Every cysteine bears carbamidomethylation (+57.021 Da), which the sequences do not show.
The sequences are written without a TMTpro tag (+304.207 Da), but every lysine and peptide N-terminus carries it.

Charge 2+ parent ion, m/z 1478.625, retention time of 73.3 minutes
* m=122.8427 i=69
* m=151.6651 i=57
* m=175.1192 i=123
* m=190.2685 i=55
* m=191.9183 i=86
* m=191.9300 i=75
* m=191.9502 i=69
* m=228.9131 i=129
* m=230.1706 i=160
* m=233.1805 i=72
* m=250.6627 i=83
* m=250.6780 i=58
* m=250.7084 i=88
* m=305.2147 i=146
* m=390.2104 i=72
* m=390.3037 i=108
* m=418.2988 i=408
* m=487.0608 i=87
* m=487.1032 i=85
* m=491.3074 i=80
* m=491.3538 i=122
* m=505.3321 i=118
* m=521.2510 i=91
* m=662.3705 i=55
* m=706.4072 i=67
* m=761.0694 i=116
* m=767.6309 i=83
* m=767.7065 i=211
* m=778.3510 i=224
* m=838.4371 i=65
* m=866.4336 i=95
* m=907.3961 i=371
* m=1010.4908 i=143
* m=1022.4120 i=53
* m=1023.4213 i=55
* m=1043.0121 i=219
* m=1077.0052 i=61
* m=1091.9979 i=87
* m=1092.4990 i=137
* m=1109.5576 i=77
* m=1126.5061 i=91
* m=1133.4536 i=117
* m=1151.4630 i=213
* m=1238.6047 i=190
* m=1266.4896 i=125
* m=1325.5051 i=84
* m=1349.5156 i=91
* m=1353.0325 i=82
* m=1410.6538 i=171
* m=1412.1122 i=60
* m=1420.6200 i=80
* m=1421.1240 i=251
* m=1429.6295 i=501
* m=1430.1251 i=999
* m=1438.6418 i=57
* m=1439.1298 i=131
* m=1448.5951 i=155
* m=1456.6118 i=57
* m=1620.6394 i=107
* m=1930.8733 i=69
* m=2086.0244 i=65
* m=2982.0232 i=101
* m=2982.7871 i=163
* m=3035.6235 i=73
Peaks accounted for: {"precursor-H3PO4^2 M+1": 1430.1251, "precursor-H3PO4^2": 1429.6295, "b1": 418.2988, "y8": 907.3961, "y7": 778.3510, "y10": 1151.4630, "b9": 1238.6047, "b11": 1410.6538, "y13-H3PO4": 1448.5951, "cleaved tag": 305.2147, "b7": 1010.4908, "y11": 1266.4896, "y1": 175.1192, "b2": 505.3321, "y10-H2O": 1133.4536, "a1": 390.3037, "y15-H3PO4": 1620.6394, "b5": 866.4336, "y4": 521.2510, "y12-H3PO4": 1349.5156, "b8": 1109.5576, "y3": 390.2104, "b4": 706.4072, "a5": 838.4371, "y9 M+1": 1023.4213, "y9": 1022.4120}
Candidate peptides:
1. LSSNCSGVEGDVT(+79.97)DEDEGAEMSQR, firm
Modifications: phosphorylation on T13; Theoretical neutral mass: 2955.2072 Da; Backbone bonds with an ion: 16 of 23; From protein: Inactive phospholipase C-like protein 2 (Plcl2, Q8K394); Taxon: Mus musculus

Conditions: organism=Mus musculus. Sample details: material: whole brain; time: postnatal day 21; extract: phosphopeptide immunoaffinity enrichment. Proteolytic enzyme: trypsin. The fragmentation method was HCD, and the measurements were made on Orbitrap Fusion.